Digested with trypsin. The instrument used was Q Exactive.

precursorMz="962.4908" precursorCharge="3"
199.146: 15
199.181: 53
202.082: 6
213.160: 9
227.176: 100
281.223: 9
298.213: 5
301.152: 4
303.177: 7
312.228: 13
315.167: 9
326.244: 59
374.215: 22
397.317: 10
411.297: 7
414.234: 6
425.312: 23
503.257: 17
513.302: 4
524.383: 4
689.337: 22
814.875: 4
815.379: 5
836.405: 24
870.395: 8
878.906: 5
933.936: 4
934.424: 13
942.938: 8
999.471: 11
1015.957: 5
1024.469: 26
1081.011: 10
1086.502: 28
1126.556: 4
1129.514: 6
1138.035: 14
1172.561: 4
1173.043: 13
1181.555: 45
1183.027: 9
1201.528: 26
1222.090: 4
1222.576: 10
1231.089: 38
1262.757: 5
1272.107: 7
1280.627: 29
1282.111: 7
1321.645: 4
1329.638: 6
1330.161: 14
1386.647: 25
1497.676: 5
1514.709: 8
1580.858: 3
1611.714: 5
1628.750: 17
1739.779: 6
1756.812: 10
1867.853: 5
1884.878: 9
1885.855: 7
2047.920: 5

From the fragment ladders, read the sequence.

Since the precursor at m/z 962.4908 has charge 3+, its neutral mass is 2884.451 Da.

The y series goes from the C-terminus, and its starting value is water plus a proton (19.018):
y2 303.177: +284.159 = a gap that may be Q + R (this step gives no order)
y3 374.215: +71.038 = A
y4 503.257: +129.042 = E
y5 689.337: +186.080 = W
y6 836.405: +147.068 = F
y7 999.471: +163.066 = Y
y8 1086.502: +87.031 = S
y9 1201.528: +115.026 = D
y10 1329.638: +128.110 = K
y11 1386.647: +57.009 = G
y12 1514.709: +128.062 = Q
y13 1628.750: +114.041 = N
y14 1756.812: +128.062 = Q
y15 1884.878: +128.066 = Q
Step from the final y ion to the whole peptide (MH+): 1000.58 = residues not identified by this step

b series, read from the N-terminus, starting from a proton (1.007):
b2 227.176: +226.169 = a mass that would fit L/I + L/I
b3 326.244: +99.068 = V
b4 425.312: +99.068 = V
b5 524.383: +99.071 = V

Between the cleavages of b 524.383 and y 1884.878, by the precursor mass: 477.20 = residues not identified by this step

From these steps alone: {226.169}VVV{477.20}QQNQGKDSYFWEA{284.159}.

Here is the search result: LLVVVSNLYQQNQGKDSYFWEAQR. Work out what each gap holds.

The gap of 226.169 is LL, calculated 226.168.
The gap of 477.20 is SNLY, calculated 477.222.
The gap of 284.159 is QR, calculated 284.160.
The peptide's calculated mass is 2884.451 Da.

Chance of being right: 0.99
Peak identities: 227.18 -> b(2) | 326.24 -> b(3) | 199.18 -> a(2) | 1181.56 -> y(19)++ | 1231.09 -> y(20)++ | 1280.63 -> y(21)++ | 1086.50 -> y(8) | 1024.47 -> y(16)++ | 1201.53 -> y(9) | 1386.65 -> y(11) | 836.41 -> y(6) | 425.31 -> b(4) | 374.22 -> y(3) | 689.34 -> y(5) | 1628.75 -> y(13) | 503.26 -> y(4) | 199.15 -> int VV | 1330.16 -> y(22)++ | 1138.04 -> y(18)++ | 312.23 -> int LVV | 1173.04 -> y(19)-NH3++ | 934.42 -> y(15)-NH3++ | 999.47 -> y(7) | 1081.01 -> y(17)++ | 1756.81 -> y(14) | 397.32 -> a(4) | 1222.58 -> y(20)-NH3++ | 315.17 -> int SNL | 1884.88 -> y(15) | 213.16 -> int LV | 1514.71 -> y(12) | 942.94 -> y(15)++ | 870.40 -> y(14)-NH3++ | 411.30 -> int LVVV | 1272.11 -> y(21)-NH3++ | 303.18 -> y(2) | 202.08 -> int SN | 1739.78 -> y(14)-NH3 | 1329.64 -> y(10) | 414.23 -> int VSNL | 1129.51 -> y(18)-NH3++ | 1867.85 -> y(15)-NH3 | 1497.68 -> y(12)-NH3 | 298.21 -> int VVV | 878.91 -> y(14)++ | 2047.92 -> y(16) | 1015.96 -> y(16)-NH3++ | 1611.71 -> y(13)-NH3 | 815.38 -> y(13)++ M+1 | 1321.65 -> y(22)-NH3++ | 933.94 -> y(15)-H2O++ | 1222.09 -> y(20)-H2O++ | 524.38 -> b(5) | 814.88 -> y(13)++ | 301.15 -> int VSN